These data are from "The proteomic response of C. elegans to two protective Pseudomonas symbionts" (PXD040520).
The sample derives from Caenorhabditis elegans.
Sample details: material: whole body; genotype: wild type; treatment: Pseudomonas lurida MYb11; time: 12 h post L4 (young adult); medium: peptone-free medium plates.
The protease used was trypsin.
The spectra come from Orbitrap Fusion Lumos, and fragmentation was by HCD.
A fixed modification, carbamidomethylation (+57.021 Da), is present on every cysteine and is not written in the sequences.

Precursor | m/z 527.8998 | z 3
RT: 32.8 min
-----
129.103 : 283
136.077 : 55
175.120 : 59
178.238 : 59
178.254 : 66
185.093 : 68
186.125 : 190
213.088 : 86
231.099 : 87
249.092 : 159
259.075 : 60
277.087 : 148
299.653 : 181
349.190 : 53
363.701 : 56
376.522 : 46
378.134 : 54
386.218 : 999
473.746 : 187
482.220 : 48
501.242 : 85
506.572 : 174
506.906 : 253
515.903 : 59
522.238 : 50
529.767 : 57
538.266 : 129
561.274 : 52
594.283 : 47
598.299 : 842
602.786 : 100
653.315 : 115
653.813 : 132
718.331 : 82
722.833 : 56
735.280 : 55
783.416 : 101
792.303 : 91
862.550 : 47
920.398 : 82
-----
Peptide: M(ox)ETEEYGKPDPNR
ID confidence: 0.99
Chemical formula: C65H100N18O26S
Monoisotopic mass: 1580.6777 Da
Precursor mass error: -0.1 ppm
Backbone bonds with an ion: 10 of 12
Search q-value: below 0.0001
Observed mass: 1580.678 Da
Order not fixed by the main ion series: M1-E2, P11-N12
What each peak is: 136.077 imm(Y), 175.120 y1+, 186.125 GK internal, 213.088 b2-CH4SO+, 231.099 ET internal, 249.092 a2+, 259.075 b2-H2O+, 277.087 b2+, 299.653 y5++, 349.190 YGK internal, 363.701 y6++, 378.134 b3+, 386.218 y3+, 473.746 y8++, 501.242 y4+, 506.572 precursor-CH4SO+++, 506.906 precursor-CH4SO+++ M+1, 538.266 y9++, 598.299 y5+, 602.786 y10++, 653.315 y11++, 653.813 y11++ M+1, 783.416 y7+